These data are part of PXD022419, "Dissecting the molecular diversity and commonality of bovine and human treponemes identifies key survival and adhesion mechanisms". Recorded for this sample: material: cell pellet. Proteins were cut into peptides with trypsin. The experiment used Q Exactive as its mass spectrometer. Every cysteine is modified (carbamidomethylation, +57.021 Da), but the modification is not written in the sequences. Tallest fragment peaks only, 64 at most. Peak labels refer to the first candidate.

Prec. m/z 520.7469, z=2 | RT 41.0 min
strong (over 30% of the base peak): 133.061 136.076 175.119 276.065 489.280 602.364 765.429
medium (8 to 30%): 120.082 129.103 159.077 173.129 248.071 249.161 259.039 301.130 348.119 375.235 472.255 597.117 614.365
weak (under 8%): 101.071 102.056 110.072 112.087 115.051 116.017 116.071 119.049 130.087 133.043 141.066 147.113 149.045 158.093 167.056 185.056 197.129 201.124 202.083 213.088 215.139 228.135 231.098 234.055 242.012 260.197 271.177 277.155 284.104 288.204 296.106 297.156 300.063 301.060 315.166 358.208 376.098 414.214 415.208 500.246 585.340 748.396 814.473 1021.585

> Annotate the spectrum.
ion	m/z
y1 +R	175.119
y2 +I	288.204
y3 +S	375.235
y4 +N	489.280
y5 +L	602.364
y6 +Y	765.429
b2 +DC	276.065
y1-NH3	158.093
y2-NH3	271.177
y3-NH3	358.208
y4-NH3	472.255
y5-NH3	585.340
y6-NH3	748.396
a2	248.071
internal-SI-CO	173.129
internal-SI	201.124
internal-NS	202.083
internal-LN	228.135
internal-YL-CO	249.161
internal-YL	277.155
internal-LNS-H2O	297.156
internal-LNS	315.166
R-NH3 immonium	112.087
C(cam) immonium	133.043
Y immonium	136.076

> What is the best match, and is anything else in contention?
#1 DCYLNSIR, confident, 99%

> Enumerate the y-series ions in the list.
y1, y2, y3, y4, y5 and y6.